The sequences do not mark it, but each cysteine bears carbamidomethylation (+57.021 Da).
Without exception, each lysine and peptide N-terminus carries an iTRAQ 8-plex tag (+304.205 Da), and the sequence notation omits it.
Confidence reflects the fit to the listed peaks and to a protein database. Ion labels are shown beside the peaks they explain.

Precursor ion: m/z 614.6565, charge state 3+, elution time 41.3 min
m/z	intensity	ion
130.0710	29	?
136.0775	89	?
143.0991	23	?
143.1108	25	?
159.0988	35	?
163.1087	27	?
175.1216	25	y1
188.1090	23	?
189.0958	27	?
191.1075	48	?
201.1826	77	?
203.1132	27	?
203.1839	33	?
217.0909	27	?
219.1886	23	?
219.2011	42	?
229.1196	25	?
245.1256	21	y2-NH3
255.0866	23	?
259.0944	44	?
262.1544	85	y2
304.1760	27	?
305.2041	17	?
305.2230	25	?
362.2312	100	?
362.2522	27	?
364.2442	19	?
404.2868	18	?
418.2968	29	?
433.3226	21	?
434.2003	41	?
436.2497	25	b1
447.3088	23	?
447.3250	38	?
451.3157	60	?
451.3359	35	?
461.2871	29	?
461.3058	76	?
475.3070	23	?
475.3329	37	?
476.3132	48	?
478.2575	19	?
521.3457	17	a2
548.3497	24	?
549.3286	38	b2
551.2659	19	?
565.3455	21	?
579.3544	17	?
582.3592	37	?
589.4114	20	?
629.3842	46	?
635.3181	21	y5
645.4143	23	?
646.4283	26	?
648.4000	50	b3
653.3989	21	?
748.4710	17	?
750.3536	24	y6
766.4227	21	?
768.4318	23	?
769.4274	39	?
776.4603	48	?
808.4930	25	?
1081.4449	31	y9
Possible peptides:
1) MLVLDESDEMLSR (near certain, 99%)
Modified residues: only the fixed ones | Explained intensity: 16% | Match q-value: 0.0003 | Order taken from the database: D5-S7, E9-L11

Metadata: Source species: Arachis hypogaea. Experimental condition: run type: fraction series; material: shell; extract: high-pH reversed-phase peptide fraction; itraq channels: mixed treatment conditions. The proteins were cleaved with trypsin. Run on TripleTOF 5600.